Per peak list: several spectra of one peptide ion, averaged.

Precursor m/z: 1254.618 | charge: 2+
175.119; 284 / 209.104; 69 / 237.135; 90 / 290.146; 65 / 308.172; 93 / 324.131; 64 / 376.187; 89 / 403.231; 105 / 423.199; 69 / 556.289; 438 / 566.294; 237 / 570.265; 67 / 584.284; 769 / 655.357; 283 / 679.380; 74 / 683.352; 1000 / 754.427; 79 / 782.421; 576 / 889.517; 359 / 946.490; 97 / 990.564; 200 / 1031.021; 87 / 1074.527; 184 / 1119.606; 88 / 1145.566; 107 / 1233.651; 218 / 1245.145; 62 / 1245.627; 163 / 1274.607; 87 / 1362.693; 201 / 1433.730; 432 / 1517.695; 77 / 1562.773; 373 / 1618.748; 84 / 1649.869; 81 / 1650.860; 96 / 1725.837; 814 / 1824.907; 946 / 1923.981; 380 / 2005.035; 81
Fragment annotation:
175.119 → y1
290.146 → y2
403.231 → y3
566.294 → y4
679.380 → y5
889.517 → y7
990.564 → y8
1119.606 → y9
376.187 → b3
584.284 → b5
683.352 → b6
782.421 → b7
1074.527 → b9
1145.566 → b10
1274.607 → b11
556.289 → a5
655.357 → a6
754.427 → a7
209.104 → AH internal
237.135 → HV internal
308.172 → AHV internal
324.131 → DAH internal
423.199 → DAHV internal
Ranking:
1) LFDAHVVYEAEN[+0.9840]ETPLLYIDR (confident)
Modified residues: deamidation on N12; Monoisotopic mass: 2507.2220 Da; Intensity explained: 56%; Backbone bonds with an ion: 15 of 20

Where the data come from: Taxonomy: Escherichia coli. Fragmentation used: HCD.